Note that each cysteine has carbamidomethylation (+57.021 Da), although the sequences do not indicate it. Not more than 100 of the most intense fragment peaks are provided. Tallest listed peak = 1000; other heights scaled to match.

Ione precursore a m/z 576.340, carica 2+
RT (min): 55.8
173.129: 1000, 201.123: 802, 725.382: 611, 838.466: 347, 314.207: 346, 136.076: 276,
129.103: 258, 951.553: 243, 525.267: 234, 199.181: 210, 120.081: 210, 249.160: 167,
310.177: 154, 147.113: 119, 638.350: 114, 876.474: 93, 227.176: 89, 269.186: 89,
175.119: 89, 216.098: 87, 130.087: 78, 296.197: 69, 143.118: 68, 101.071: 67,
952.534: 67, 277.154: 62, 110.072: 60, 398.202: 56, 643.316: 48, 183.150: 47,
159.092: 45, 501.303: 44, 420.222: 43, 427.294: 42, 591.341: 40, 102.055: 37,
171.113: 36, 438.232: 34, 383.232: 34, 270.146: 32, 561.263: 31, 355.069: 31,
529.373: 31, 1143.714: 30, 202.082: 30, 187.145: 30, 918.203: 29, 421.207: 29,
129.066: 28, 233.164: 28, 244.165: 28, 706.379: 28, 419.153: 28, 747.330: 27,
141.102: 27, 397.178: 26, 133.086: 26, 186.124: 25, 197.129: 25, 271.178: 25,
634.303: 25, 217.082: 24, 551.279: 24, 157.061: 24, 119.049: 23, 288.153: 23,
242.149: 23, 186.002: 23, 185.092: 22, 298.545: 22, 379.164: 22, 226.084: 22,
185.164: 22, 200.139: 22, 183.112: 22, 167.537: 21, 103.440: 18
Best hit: SLLLSISQYK, 0.99
Modifications: none
Chemical formula: C53H90N12O16
Monoisotopic mass: 1150.6598 Da
Matched intensity: 71%
Bond coverage: 8 of 9
From protein: Protein CIP2A (Cip2a, Q8BWY9)
Residues: 9-18
Species: Mus musculus
Neutral mass: 1150.665 Da
Residues the ladder does not order: S1-L2
Fragment ions: 101.071 (imm(Q)); 129.103 (y1-H2O); 130.087 (y1-NH3); 136.076 (imm(Y)); 147.113 (y1); 173.129 (a2); 183.112 (b2-H2O); 199.181 (internal LL-CO); 201.123 (b2); 216.098 (internal SQ); 227.176 (internal LL); 270.146 (internal SIS-H2O); 288.153 (internal SIS); 296.197 (b3-H2O); 310.177 (y2); 314.207 (b3); 379.164 (internal SQY); 420.222 (y3-H2O); 421.207 (y3-NH3); 427.294 (b4); 438.232 (y3); 525.267 (y4); 638.350 (y5); 725.382 (y6); 838.466 (y7); 951.553 (y8)

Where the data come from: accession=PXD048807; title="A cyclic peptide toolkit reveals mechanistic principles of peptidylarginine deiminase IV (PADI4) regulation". The sample originates from Mus musculus. The sample: strain: E14 mouse embryonic stem cells; material: cell lysate; genotype: stable expression of human PADI4; extract: cyclic peptide pull-down. Protease for the digest: trypsin. Note that the data were acquired on Q Exactive with HCD fragmentation.